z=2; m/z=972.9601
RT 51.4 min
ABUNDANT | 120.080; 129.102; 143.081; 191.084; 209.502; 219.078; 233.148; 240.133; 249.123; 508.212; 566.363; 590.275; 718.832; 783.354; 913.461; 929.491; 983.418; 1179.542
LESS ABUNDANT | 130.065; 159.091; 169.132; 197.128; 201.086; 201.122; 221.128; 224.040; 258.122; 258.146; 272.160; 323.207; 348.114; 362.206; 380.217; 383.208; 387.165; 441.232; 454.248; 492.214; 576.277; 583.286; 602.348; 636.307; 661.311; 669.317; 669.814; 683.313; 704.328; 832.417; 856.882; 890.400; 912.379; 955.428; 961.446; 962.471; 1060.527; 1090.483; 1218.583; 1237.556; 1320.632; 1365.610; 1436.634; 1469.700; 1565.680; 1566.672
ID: SMEKPSDHAPVWAEFTL
Assignment confidence: confident, 99%
Chemical formula: C88H129N21O27S
Mass error: -1.6 ppm
Cleavages seen: 10 of 16
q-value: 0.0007
Observed mass: 1943.906 Da
Residues the ladder does not order: S1-M2, P5-H8, P10-V11, T16-L17
Ion assignments: y2 233.148; y3 380.217; y13 1469.700; b2 219.078; b3 348.114; b8 912.379; b9 983.418; b9^2+ 492.214; b11 1179.542; b11^2+ 590.275; b12 1365.610; b12^2+ 683.313; b13 1436.634; b13^2+ 718.832; b14 1565.680; b14^2+ 783.354; b15^2+ 856.882; y3-H2O 362.206; a2 191.084; a9 955.428; int. PVW 383.208; int. WAE 387.165; int. PSDHA 508.212; int. PVWAE 583.286; immonium F 120.080; immonium W 159.091; b14 isotope 1566.672

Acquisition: Digest: trypsin. MS used: Q Exactive HF.